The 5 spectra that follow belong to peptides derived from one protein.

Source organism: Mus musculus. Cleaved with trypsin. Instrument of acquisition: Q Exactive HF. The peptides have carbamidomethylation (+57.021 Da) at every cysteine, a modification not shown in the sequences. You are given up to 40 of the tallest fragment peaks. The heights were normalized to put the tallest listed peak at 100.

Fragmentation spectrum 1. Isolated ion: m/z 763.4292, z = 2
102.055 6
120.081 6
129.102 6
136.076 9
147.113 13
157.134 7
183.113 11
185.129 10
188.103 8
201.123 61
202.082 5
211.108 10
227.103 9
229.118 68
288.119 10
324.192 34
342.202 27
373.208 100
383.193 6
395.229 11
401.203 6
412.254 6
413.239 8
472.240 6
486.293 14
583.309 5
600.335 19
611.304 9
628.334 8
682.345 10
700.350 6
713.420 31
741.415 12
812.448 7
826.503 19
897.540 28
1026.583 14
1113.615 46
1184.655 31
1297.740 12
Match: EVLASEAILNIPEK
Assignment confidence: 99%
Peak assignments: 102.055 = a1 | 129.102 = y1-H2O | 147.113 = y1 | 157.134 = LA-CO internal | 185.129 = LA internal | 201.123 = a2 | 211.108 = b2-H2O | 227.103 = PE internal | 229.118 = b2 | 288.119 = ASE internal | 324.192 = b3-H2O | 342.202 = b3 | 373.208 = y3 | 395.229 = b4-H2O | 401.203 = LASE internal | 412.254 = AILN internal | 413.239 = b4 | 486.293 = y4 | 583.309 = y5-NH3 | 600.335 = y5 | 611.304 = b6-H2O | 682.345 = b7-H2O | 700.350 = b7 | 713.420 = y6 | 826.503 = y7 | 897.540 = y8 | 1026.583 = y9 | 1113.615 = y10 | 1184.655 = y11 | 1297.740 = y12

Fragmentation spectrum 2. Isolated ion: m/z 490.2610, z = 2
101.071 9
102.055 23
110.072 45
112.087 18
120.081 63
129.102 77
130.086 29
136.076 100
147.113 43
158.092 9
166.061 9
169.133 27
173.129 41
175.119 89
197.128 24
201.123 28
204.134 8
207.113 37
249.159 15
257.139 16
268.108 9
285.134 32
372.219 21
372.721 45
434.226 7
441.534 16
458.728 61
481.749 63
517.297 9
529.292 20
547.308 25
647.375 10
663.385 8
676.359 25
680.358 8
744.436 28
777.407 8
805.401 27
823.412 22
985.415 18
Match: RCVLFER
Assignment confidence: 99%
Peak assignments: 102.055 = imm E | 112.087 = imm R-NH3 | 120.081 = imm F | 158.092 = y1-NH3 | 175.119 = y1 | 481.749 = precursor-NH3 2+ | 529.292 = b4 | 663.385 = y5 | 676.359 = b5 | 777.407 = a6 | 805.401 = b6 | 823.412 = y6

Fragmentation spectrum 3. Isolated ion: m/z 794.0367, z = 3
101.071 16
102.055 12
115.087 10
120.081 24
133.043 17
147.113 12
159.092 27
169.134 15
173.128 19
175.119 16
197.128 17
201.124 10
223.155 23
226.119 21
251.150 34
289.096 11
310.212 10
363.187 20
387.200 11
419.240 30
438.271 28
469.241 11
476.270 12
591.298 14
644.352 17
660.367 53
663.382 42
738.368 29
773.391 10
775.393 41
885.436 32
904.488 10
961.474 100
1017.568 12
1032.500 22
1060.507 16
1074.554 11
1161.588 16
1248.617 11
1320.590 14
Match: HIPAPQEESACQFFFDLSEK
Assignment confidence: 99%
Peak assignments: 101.071 = imm Q | 102.055 = imm E | 120.081 = imm F | 133.043 = imm C(cam) | 147.113 = y1 | 223.155 = a2 | 251.150 = b2 | 363.187 = y3 | 387.200 = b7 2+ | 419.240 = b4 | 476.270 = y4 | 591.298 = y5 | 644.352 = b6 | 738.368 = y6 | 773.391 = b7 | 885.436 = y7 | 1032.500 = y8 | 1060.507 = b10 | 1320.590 = y10

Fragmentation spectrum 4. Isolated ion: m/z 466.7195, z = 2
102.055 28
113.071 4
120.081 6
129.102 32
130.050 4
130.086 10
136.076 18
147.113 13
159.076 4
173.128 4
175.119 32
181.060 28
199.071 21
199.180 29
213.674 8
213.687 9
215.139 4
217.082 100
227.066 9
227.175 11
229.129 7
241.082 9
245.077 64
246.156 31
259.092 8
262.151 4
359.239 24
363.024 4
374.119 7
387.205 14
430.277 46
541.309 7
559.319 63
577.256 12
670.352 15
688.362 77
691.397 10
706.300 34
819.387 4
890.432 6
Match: DEEEALAR
Assignment confidence: 99%
Peak assignments: 102.055 = imm E | 175.119 = y1 | 217.082 = a2 | 227.066 = b2-H2O | 229.129 = y2-NH3 | 241.082 = EE-H2O internal | 245.077 = b2 | 246.156 = y2 | 259.092 = EE internal | 359.239 = y3 | 374.119 = b3 | 430.277 = y4 | 541.309 = y5-H2O | 559.319 = y5 | 670.352 = y6-H2O | 688.362 = y6

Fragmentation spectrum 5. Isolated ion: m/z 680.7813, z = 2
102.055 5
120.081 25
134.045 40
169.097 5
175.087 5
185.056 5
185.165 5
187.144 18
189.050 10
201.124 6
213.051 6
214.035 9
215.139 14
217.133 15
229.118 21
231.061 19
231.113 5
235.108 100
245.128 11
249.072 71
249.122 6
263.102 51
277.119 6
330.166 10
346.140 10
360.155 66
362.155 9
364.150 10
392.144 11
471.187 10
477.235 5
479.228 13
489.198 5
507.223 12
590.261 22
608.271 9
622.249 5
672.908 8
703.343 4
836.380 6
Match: DFEPFDFTLDD
Assignment confidence: 99%
Peak assignments: 102.055 = imm E | 120.081 = imm F | 134.045 = y1 | 187.144 = TL-CO internal | 201.124 = LD-CO internal | 215.139 = TL internal | 217.133 = PF-CO internal | 229.118 = LD internal | 231.061 = y2-H2O | 231.113 = FT-H2O internal | 235.108 = a2 | 245.128 = PF internal | 249.072 = y2 | 249.122 = FT internal | 263.102 = b2 | 277.119 = FE internal | 330.166 = TLD internal | 360.155 = PFD internal | 362.155 = y3 | 364.150 = a3 | 392.144 = b3 | 471.187 = b4-H2O | 477.235 = DFTL internal | 489.198 = b4 | 507.223 = PFDF internal | 608.271 = PFDFT internal

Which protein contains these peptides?
CWF19-like protein 1 (Cwf19l1, Q8CI33).

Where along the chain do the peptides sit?
HIPAPQEESACQFFFDLSEK (278-297), RCVLFER (401-407), EVLASEAILNIPEK (491-504), DEEEALAR (515-522), DFEPFDFTLDD (527-537).

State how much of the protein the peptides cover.
Sequence coverage: 60/537 residues, 11%.